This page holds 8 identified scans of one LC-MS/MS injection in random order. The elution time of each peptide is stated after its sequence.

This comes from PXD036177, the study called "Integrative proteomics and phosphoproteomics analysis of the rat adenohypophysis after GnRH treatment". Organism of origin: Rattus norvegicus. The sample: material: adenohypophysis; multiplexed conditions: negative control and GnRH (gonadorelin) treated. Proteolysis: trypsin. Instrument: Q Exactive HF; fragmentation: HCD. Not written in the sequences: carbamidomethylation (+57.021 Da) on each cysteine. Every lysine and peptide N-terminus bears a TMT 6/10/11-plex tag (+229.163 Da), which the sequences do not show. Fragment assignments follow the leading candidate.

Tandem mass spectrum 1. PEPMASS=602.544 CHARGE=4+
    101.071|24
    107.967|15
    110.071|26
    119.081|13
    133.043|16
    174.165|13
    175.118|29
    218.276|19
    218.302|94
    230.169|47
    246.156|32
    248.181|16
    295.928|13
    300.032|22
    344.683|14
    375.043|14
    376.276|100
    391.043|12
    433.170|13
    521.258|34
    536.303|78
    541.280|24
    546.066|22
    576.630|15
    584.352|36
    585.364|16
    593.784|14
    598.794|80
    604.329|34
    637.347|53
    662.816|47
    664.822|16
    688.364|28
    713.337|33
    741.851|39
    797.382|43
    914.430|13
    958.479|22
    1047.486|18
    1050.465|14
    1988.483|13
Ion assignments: imm Q 101.071 | imm C(cam) 133.043 | tag ion 230.169 | y1 376.276 | y2 536.303 | b5++ 541.280 | b6++ 598.794 | y3 637.347 | b7++ 662.816 | b8++ 713.337 | b9++ 741.851 | y4 797.382
Peptide call: KCSCSDQTGQCTCK
Match probability: 99%
Could also be: -
tR = 13.3 min

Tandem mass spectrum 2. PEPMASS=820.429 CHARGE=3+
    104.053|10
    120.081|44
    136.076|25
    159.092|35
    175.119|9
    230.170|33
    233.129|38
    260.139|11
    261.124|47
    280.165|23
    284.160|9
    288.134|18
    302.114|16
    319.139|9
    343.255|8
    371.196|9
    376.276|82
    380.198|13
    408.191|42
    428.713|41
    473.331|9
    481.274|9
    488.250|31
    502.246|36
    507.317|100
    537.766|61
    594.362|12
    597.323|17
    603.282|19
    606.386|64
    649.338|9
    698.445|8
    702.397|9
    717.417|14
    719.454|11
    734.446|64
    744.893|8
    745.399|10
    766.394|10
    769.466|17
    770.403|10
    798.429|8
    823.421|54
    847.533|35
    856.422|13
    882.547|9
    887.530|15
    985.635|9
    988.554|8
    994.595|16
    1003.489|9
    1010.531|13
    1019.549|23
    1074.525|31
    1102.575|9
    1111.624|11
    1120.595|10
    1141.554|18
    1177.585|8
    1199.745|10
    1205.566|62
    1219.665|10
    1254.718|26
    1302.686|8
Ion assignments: imm M 104.053 | imm F 120.081 | imm Y 136.076 | tag ion 230.170 | internal-PY-CO 233.129 | internal-PY 261.124 | b4++ 371.196 | y1 376.276 | internal-PYF 408.191 | b5++ 428.713 | b2 481.274 | b6++ 502.246 | y2 507.317 | b7++ 537.766 | b3 594.362 | b8++ 603.282 | y3 606.386 | internal-PYFIQ 649.338 | y4-NH3 717.417 | y4 734.446 | y5 847.533 | b5 856.422 | y6 994.595 | b6 1003.489 | b7-CH4SO 1010.531 | b7 1074.525 | b8 1205.566 | y8 1254.718
Peptide call: HNIM[+15.9949]DFAMPYFIQVMK
Match probability: 99%
Could also be: -
tR = 50.8 min

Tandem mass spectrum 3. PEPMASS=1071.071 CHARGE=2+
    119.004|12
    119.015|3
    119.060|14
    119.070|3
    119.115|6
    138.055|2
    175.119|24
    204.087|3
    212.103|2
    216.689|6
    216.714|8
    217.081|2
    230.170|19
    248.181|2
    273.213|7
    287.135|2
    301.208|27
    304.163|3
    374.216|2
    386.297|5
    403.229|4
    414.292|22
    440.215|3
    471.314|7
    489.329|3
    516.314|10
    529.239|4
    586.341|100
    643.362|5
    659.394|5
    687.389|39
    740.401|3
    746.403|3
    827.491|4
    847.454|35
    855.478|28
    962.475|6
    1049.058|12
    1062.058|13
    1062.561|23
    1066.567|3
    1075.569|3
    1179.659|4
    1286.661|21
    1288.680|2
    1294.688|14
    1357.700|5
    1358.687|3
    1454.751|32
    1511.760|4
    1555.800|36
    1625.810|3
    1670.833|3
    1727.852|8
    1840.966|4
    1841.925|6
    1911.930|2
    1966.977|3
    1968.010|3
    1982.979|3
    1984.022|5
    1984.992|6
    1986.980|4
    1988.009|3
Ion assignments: y1 175.119 | internal-PN 212.103 | internal-DT 217.081 | tag ion 230.170 | a1 273.213 | y2-NH3 287.135 | b1 301.208 | y2 304.163 | a2 386.297 | y3 403.229 | b2 414.292 | internal-PNID 440.215 | b3 471.314 | y4 516.314 | b4 586.341 | a5 659.394 | b5 687.389 | y6 746.403 | y7 847.454 | b7 855.478 | y8 962.475 | p-H2O++ 1062.058 | p-NH3++ 1062.561 | b9 1066.567 | y9 1075.569 | b10 1179.659 | y11 1286.661 | b11 1294.688 | y12 1357.700 | y13 1454.751 | y14 1555.800 | y15 1670.833 | y16 1727.852
Peptide call: ALGDTPAPNIDTTELVER
Match probability: 99%
Could also be: -
tR = 44.2 min

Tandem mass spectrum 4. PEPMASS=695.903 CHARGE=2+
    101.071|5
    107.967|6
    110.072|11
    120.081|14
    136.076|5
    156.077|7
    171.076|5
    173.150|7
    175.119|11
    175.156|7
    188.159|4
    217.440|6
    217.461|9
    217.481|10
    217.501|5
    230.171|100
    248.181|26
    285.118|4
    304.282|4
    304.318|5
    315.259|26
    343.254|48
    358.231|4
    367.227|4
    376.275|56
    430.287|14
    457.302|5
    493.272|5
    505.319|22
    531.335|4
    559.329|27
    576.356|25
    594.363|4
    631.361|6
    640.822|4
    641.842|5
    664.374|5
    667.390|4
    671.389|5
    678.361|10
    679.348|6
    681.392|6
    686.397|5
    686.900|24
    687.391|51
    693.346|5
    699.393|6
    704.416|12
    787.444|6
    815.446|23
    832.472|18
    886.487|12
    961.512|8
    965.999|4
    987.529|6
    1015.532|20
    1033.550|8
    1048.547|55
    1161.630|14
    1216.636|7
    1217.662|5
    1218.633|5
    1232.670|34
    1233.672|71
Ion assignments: imm Q 101.071 | tag ion 230.171 | a1 315.259 | b1 343.254 | y1 376.275 | b2 430.287 | y2 505.319 | a3 531.335 | b3 559.329 | y3 576.356 | y4-H2O 686.397 | p-H2O++ 686.900 | b4 687.391 | y4 704.416 | b5 815.446 | y5 832.472 | b6 886.487 | y6 961.512 | a7 987.529 | b7 1015.532 | y7 1048.547
Peptide call: ISEQQAEK
Match probability: 99%
Could also be: -
tR = 19.7 min

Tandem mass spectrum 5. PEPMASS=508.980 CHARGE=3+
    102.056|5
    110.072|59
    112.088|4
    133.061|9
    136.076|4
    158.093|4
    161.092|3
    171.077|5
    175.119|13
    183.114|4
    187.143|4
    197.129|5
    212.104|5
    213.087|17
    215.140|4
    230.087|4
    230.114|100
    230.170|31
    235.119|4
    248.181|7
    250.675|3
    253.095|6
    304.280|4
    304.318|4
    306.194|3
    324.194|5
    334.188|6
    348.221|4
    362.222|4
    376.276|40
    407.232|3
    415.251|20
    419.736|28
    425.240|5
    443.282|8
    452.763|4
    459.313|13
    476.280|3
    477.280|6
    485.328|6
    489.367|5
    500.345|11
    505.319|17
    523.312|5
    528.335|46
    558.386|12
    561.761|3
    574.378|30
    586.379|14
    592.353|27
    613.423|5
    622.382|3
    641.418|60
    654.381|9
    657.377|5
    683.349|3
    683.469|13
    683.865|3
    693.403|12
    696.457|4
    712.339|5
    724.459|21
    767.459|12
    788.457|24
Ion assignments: imm H 110.072 | tag ion 230.170 | b5++ 362.222 | y1 376.276 | b6++ 419.736 | y2-H2O 459.313 | b7++ 476.280 | b3 485.328 | a4 558.386 | y3 574.378 | b4 586.379
Peptide call: AAITHDIPTK
Match probability: 90%
Could also be: -
tR = 27.7 min

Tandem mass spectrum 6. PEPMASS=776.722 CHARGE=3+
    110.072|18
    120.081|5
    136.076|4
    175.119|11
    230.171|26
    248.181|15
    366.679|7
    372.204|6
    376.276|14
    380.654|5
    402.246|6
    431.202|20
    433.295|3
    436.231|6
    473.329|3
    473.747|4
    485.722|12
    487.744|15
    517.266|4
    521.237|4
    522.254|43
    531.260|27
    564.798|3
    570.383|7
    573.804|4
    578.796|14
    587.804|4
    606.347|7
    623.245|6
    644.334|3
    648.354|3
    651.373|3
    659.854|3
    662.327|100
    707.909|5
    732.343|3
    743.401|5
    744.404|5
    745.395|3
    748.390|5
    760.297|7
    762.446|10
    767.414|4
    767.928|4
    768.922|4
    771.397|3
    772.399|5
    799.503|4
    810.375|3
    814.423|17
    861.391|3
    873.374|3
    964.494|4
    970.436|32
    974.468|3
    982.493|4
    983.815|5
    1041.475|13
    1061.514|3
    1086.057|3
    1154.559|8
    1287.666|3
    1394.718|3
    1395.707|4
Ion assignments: imm H 110.072 | imm Y 136.076 | y1 175.119 | tag ion 230.171 | b4++ 366.679 | y5++ 380.654 | b5++ 431.202 | y7++ 485.722 | b6++ 487.744 | y8++ 521.237 | b7-H2O++ 522.254 | b7++ 531.260 | b8-H2O++ 578.796 | b8++ 587.804 | y4 623.245 | b9++ 644.334 | b4 732.343 | y5 760.297 | b5 861.391 | y6 873.374 | y7 970.436 | b6 974.468 | y8 1041.475 | b7 1061.514 | y9 1154.559 | b9 1287.666
Peptide call: YSHDELSILAPLHQCCR
Match probability: 99%
Could also be: -
tR = 39.2 min

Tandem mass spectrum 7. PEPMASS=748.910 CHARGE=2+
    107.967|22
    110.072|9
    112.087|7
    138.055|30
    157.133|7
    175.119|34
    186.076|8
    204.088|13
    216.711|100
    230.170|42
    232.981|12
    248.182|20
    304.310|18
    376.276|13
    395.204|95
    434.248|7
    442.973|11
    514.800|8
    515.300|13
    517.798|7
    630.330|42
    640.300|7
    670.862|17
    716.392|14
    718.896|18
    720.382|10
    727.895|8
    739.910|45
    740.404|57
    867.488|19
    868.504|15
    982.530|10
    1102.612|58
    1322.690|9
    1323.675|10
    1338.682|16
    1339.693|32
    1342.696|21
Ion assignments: imm R-NH3 112.087 | y1 175.119 | tag ion 230.170 | y3 395.204 | y5++ 434.248 | b3 515.300 | b4 630.330 | p-H2O++ 739.910 | y5 867.488 | b6 1102.612 | b8 1322.690
Peptide call: GVEDKDGYR
Match probability: 90%
Could also be: -
tR = 16.4 min

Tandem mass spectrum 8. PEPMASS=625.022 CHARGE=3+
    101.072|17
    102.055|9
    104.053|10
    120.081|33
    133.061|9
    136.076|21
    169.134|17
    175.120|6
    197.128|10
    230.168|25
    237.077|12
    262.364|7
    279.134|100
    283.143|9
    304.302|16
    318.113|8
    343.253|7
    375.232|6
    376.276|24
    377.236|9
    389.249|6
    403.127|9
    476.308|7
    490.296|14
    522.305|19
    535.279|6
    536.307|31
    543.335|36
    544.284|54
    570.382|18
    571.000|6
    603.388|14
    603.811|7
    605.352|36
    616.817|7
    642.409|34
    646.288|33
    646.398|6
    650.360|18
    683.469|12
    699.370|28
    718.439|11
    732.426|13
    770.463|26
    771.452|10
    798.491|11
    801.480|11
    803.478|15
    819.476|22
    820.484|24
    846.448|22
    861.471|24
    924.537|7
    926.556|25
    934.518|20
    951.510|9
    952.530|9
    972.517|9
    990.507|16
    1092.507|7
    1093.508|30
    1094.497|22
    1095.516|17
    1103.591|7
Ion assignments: imm Q 101.072 | imm E 102.055 | y1 175.120 | tag ion 230.168 | y3 389.249 | y4 490.296 | b3 543.335 | y5 603.388 | b4 642.409 | y6 732.426 | b5 770.463 | y7 861.471 | y8-H2O 972.517 | y8 990.507 | y9 1103.591
Peptide call: AELVQLEEEITTLR
Match probability: 99%
Could also be: -
tR = 52.9 min